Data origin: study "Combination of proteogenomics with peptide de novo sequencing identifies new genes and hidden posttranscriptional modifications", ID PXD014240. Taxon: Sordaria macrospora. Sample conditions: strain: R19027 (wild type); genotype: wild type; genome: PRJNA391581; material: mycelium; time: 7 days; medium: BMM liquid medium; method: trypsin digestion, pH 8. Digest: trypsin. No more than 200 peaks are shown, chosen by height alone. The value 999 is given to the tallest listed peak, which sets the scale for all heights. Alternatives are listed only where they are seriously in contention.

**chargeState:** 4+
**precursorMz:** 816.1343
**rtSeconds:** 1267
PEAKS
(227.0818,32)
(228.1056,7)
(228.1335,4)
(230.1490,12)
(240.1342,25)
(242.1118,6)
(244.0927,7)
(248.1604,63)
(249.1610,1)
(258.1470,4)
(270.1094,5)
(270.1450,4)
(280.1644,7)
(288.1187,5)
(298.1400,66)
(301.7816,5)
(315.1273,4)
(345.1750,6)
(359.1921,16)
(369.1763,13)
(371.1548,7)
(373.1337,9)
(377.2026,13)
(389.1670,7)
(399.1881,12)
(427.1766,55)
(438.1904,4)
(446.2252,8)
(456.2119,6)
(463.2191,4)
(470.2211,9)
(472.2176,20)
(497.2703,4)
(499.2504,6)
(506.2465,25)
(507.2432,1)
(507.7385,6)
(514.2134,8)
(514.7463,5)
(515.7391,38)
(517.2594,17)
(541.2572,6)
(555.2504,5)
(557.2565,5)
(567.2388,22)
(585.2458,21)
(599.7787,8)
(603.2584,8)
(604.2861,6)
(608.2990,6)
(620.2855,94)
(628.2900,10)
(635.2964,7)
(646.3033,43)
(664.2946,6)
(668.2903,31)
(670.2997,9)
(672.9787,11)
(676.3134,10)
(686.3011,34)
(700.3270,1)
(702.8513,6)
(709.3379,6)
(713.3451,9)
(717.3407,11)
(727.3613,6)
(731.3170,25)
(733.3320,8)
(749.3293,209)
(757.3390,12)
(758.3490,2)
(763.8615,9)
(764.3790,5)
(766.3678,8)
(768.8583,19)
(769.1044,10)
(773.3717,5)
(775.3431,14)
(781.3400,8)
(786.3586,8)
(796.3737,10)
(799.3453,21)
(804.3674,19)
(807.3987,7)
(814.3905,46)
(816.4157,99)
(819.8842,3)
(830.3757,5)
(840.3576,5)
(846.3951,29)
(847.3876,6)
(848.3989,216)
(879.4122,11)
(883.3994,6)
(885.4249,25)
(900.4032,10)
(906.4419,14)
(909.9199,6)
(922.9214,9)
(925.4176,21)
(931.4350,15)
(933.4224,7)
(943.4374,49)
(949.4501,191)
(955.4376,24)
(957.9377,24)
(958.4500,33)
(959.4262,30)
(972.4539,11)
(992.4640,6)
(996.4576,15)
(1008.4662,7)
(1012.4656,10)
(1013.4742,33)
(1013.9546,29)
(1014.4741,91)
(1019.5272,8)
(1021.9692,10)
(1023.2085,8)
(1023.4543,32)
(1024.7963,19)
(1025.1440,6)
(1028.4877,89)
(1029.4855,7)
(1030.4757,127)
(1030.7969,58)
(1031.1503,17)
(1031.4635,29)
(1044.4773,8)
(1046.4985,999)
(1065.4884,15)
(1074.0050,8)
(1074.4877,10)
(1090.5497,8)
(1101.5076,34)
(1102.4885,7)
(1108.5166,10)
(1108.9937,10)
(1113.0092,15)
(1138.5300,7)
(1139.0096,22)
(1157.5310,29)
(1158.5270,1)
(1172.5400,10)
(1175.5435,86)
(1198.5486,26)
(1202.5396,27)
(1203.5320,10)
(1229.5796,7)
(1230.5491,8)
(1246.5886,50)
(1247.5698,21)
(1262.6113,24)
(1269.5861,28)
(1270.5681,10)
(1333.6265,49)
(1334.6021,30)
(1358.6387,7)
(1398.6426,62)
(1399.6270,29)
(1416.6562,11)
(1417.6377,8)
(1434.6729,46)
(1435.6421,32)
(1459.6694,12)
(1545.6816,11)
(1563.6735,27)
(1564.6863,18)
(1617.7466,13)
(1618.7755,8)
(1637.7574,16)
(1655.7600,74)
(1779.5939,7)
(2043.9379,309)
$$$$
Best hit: TAPEAESATKESPAAEKETSAEPTVENEETK
How sure: near certain, 99%
Modified residues: none; Formula: C134H217N35O59; Calculated monoisotopic mass: 3260.5056 Da; Precursor error: +0.8 ppm; Backbone bonds with an ion: 22 of 30; Protein match: AMP-activated protein kinase glycogen-binding domain-containing protein (SMACR_07073, A0A8S8ZLW7); Position in protein: 313-343; Taxon: Sordaria macrospora; Neutral mass: 3260.508 Da; Order taken from the database: T1-P3, E6-S7, T9-K10, P13-E16, T30-K31
What each peak is:
  230.1490 y2-H2O
  240.1342 int(PAA)
  244.0927 int(EN)
  248.1604 y2
  249.1610 y2 iso1
  258.1470 int(KE)
  270.1094 int(AES-H2O)
  270.1450 b3
  288.1187 int(AES)
  298.1400 int(APE)
  345.1750 int(KES)
  359.1921 y3-H2O
  369.1763 int(APEA)
  373.1337 int(ENE)
  377.2026 y3
  389.1670 int(ESAT)
  399.1881 b4
  446.2252 int(TKES)
  470.2211 b5
  497.2703 int(PAAEK)
  506.2465 y4
  514.2134 int(PEAES)
  514.7463 y9-H2O++
  541.2572 int(PTVEN)
  603.2584 y5-NH3
  620.2855 y5
  668.2903 b7-H2O
  670.2997 int(PTVENE)
  686.3011 b7
  731.3170 y6-H2O
  749.3293 y6
  757.3390 b8
  758.3490 b8 iso1
  830.3757 y7-H2O
  840.3576 b9-H2O
  846.3951 y15++
  848.3989 y7
  931.4350 y26+++
  949.4501 y8
  1008.4662 b20++
  1021.9692 y19-NH3++
  1028.4877 y9-H2O
  1029.4855 y9-H2O iso1
  1030.4757 y19++
  1046.4985 y9
  1065.4884 y20-NH3++
  1074.0050 y20++
  1108.5166 b22++
  1138.5300 y21++
  1157.5310 y10-H2O
  1158.5270 y10-H2O iso1
  1175.5435 y10
  1198.5486 b24-H2O++
  1202.5396 b12
  1246.5886 y11
  1333.6265 y12
  1416.6562 y13-H2O
  1417.6377 y13-NH3
  1434.6729 y13
  1545.6816 y14-H2O
  1563.6735 y14
  1564.6863 y14 iso1